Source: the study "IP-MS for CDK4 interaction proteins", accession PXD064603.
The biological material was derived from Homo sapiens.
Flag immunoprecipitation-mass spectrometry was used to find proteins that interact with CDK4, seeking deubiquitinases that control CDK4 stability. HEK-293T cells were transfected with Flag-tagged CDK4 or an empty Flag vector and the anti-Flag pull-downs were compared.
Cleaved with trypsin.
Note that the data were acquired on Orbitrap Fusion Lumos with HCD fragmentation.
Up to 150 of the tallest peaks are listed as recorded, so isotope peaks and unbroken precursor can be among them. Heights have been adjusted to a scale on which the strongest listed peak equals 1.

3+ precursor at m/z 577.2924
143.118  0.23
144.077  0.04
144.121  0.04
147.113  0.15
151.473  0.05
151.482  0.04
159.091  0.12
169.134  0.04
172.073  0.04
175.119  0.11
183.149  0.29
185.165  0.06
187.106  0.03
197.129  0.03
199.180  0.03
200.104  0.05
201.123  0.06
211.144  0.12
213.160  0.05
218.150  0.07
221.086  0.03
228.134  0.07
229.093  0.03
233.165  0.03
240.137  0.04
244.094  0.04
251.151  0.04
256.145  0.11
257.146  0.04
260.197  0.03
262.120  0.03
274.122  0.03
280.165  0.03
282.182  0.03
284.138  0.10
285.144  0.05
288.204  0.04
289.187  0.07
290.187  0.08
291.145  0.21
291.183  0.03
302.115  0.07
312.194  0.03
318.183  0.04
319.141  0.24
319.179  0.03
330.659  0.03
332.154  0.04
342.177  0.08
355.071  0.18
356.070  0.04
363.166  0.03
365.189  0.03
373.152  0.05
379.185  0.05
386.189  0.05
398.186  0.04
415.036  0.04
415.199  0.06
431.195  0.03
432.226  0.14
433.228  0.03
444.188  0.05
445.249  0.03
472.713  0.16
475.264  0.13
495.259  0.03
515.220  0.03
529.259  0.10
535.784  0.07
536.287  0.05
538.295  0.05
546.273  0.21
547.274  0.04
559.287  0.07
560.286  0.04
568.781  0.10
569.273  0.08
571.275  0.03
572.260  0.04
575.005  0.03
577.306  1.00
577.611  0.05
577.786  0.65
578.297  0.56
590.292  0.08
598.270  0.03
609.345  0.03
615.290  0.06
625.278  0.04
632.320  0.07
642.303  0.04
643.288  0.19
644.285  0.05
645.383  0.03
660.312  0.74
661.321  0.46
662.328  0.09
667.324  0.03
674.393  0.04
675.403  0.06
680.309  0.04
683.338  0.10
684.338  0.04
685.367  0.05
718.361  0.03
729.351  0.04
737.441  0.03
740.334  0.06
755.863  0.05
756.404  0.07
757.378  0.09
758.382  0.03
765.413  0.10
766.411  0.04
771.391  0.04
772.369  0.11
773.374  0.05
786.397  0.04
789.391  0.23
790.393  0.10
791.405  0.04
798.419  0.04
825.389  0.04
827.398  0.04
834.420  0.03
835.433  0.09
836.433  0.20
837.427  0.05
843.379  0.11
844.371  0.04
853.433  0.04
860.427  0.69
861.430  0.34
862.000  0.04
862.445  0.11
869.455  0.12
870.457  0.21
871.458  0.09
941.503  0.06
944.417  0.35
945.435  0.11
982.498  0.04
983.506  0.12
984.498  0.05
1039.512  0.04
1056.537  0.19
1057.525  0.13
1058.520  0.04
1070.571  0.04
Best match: (cam)-NFINNPLAQADWAAK
Reliability: 0.80
Peak labels:
m/z 144.077: a1
m/z 147.113: y1
m/z 159.091: imm(W)
m/z 172.073: b1
m/z 183.149: int. PL-CO
m/z 200.104: int. AQ
m/z 201.123: y2-NH3
m/z 211.144: int. PL
m/z 218.150: y2
m/z 228.134: int. IN
m/z 229.093: int. NN
m/z 282.182: int. PLA
m/z 289.187: y3
m/z 291.145: a2
m/z 302.115: b2-NH3
m/z 319.141: b2
m/z 342.177: int. INN
m/z 373.152: int. ADW
m/z 386.189: y7-H2O^2+
m/z 415.199: b3-NH3
m/z 432.226: b3
m/z 433.228: b3 13C
m/z 444.188: int. ADWA
m/z 475.264: y4
m/z 535.784: y10^2+
m/z 536.287: y10^2+ 13C
m/z 546.273: b4
m/z 547.274: b4 13C
m/z 590.292: y5
m/z 632.320: a5
m/z 642.303: b5-H2O
m/z 643.288: b5-NH3
m/z 660.312: b5
m/z 661.321: b5 13C
m/z 662.328: b5 13C2
m/z 740.334: b6-NH3
m/z 757.378: b6
m/z 758.382: b6 13C
m/z 771.391: y7-H2O
m/z 772.369: y7-NH3
m/z 773.374: y7-NH3 13C
m/z 789.391: y7
m/z 790.393: y7 13C
m/z 853.433: b7-NH3
m/z 860.427: y8
m/z 861.430: y8 13C
m/z 870.457: b7
m/z 871.458: b7 13C
m/z 941.503: b8
m/z 1070.571: y10